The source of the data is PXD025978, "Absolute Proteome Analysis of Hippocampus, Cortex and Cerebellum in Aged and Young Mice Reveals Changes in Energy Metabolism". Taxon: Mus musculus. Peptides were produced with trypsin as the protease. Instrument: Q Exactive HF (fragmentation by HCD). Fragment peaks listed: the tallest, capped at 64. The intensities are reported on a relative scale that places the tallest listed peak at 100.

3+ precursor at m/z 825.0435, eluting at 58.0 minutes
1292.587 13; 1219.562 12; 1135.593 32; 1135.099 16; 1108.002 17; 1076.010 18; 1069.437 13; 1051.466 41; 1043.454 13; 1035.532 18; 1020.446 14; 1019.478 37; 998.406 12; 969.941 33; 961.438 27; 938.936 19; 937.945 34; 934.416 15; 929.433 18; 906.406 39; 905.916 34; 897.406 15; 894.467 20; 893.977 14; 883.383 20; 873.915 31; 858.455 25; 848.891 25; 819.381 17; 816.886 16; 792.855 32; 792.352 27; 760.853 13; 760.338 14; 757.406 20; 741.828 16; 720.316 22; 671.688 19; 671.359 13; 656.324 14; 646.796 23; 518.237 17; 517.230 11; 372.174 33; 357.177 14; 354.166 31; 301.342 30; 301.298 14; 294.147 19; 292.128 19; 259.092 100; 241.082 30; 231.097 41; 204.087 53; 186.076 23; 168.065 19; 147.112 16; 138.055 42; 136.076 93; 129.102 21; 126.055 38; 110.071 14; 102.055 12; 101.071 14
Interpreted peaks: y1 (147.112); y2 (294.147); y4 (518.237); y6 (720.316); y7 (883.383); y8 (998.406); y9 (1069.437); y12^2+ (741.828); y13^2+ (792.352); y14^2+ (848.891); y15^2+ (905.916); y16^2+ (969.941); y17^2+ (1051.466); y18^2+ (1108.002); b2 (259.092); b3 (372.174); y1-H2O (129.102); y14-CH4SO^2+ (816.886); y15-CH4SO^2+ (873.915); y15-NH3^2+ (897.406); y16-CH4SO^2+ (937.945); y16-NH3^2+ (961.438); y17-CH4SO^2+ (1019.478); y18-CH4SO^2+ (1076.010); b2-H2O (241.082); b3-H2O (354.166); b4-H2O (517.230); a1 (102.055); a2 (231.097); precursor-NH3^3+ (819.381); internal YQ (292.128); Imm-Q (101.071); Imm-H (110.071); Imm-Y (136.076); y13^2+ 13C (792.855)
Peptide call: EELYQNLTREQADYCVSHM[Oxidation]K, 0.98
Molecular formula: C104H161N29O37S2 | Calculated mass: 2472.1050 Da | Mass error: +1.5 ppm | Protein's organism: Mus musculus